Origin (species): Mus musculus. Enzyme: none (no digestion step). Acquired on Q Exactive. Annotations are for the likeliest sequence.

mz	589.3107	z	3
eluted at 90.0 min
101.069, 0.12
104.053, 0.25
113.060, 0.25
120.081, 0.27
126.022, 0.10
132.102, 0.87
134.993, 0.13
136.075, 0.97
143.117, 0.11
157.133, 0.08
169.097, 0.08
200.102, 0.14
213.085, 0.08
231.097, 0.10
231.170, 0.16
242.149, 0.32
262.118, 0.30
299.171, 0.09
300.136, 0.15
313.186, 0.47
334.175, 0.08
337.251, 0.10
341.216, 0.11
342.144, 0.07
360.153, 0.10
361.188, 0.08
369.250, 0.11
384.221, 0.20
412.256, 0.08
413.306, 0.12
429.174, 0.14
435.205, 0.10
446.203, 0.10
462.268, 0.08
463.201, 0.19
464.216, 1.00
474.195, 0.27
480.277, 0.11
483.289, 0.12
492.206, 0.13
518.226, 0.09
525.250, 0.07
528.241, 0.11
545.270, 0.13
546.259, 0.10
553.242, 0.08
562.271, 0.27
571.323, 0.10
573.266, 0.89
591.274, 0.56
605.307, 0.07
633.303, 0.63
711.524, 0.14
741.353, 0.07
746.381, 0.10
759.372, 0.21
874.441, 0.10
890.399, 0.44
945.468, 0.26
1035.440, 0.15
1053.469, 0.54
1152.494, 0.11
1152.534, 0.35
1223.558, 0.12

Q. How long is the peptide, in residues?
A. Residue count: 16.

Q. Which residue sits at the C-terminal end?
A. Leucine or isoleucine [L/I].

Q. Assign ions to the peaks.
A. 104.053 (M immonium), 120.081 (F immonium), 132.102 (y1), 136.075 (Y immonium), 169.097 (PA internal), 200.102 (QA internal), 213.085 (b2-H2O), 231.097 (b2), 231.170 (y2), 242.149 (IQ internal), 262.118 (FN internal), 299.171 (QAV internal), 300.136 (PAM internal), 313.186 (AIQ internal), 334.175 (YVA internal), 360.153 (b3-H2O), 361.188 (FNV internal), 384.221 (AIQA internal), 412.256 (y4-H2O), 463.201 (PAMY internal), 474.195 (b4-H2O), 492.206 (b4), 562.271 (PAMYV internal), 573.266 (b5-H2O), 591.274 (b5), 633.303 (PAMYVA internal), 741.353 (b7-H2O), 759.372 (b7), 890.399 (b8), 1053.469 (b9), 1152.534 (b10), 1223.558 (b11)

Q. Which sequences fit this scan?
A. ETFNVPAMYVAIQAVL (almost certain, 99%)

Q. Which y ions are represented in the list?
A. y1 and y2.

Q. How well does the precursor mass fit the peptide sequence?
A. The expected m/z is 589.3113, making the error -1.0 ppm.

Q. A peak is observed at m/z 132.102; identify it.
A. m/z 132.102 represents y1, namely the last residue (L), charge 1+.